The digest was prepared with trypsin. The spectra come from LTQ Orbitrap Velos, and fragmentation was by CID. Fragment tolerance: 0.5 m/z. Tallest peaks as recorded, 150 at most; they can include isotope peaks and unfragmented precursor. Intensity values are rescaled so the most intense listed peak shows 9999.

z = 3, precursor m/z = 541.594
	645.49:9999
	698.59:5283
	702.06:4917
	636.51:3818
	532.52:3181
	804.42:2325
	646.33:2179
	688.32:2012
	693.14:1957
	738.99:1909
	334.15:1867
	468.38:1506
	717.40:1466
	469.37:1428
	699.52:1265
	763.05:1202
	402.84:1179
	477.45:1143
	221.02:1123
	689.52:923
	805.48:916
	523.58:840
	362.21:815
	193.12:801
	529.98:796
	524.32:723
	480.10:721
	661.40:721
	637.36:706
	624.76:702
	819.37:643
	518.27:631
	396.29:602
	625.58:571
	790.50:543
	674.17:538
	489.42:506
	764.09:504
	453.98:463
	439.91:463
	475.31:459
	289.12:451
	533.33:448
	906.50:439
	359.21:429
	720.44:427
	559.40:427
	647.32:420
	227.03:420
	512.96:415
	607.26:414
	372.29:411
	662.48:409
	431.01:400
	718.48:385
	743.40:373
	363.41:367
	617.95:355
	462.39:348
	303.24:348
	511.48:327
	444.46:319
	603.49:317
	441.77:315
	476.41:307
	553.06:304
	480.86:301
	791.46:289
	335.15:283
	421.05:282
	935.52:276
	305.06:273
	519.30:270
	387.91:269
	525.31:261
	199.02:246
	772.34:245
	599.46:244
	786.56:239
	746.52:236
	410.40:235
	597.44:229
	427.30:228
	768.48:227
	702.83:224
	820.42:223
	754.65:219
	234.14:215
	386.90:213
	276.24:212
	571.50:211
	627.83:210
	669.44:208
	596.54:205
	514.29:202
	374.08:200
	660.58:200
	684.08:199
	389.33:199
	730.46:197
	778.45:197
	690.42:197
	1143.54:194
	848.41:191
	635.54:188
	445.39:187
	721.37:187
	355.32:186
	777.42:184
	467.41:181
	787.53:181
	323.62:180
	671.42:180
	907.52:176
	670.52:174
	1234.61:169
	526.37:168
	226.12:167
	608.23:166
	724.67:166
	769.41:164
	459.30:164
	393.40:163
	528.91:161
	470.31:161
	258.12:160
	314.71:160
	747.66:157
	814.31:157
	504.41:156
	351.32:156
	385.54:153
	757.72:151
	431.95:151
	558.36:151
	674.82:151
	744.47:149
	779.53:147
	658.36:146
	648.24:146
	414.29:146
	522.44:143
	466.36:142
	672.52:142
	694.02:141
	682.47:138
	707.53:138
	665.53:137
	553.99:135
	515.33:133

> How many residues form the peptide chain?
Residue count: 14.

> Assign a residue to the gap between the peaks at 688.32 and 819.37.
Gap: 131.05 | Match: methionine (M) | Residue mass: 131.04

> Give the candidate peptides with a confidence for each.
{"GYLPQEMSAQELEK": "99%"}

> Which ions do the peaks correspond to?
645.49 [y(11)++]; 702.06 [y(12)++]; 636.51 [y(11)-H2O++]; 532.52 [y(9)++]; 804.42 [y(7)+]; 646.33 [y(5)+]; 688.32 [b(6)+]; 738.99 [b(13)++]; 334.15 [b(3)+]; 468.38 [y(8)++]; 717.40 [y(6)+]; 402.84 [y(7)++]; 221.02 [b(2)+]; 689.52 [b(6)+ iso1]; 805.48 [y(7)+ iso1]; 193.12 [a(2)+]; 819.37 [b(7)+]; 518.27 [y(4)+]; 906.50 [b(8)+]; 559.40 [b(5)+]; 647.32 [y(5)+ iso1]; 718.48 [y(6)+ iso1]; 935.52 [y(8)+]; 519.30 [y(4)+ iso1]; 820.42 [b(7)+ iso1]; 276.24 [y(2)+]; 907.52 [b(8)+ iso1]

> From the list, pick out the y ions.
y2, y4, y5, y6, y7, y8, y9, y11 and y12.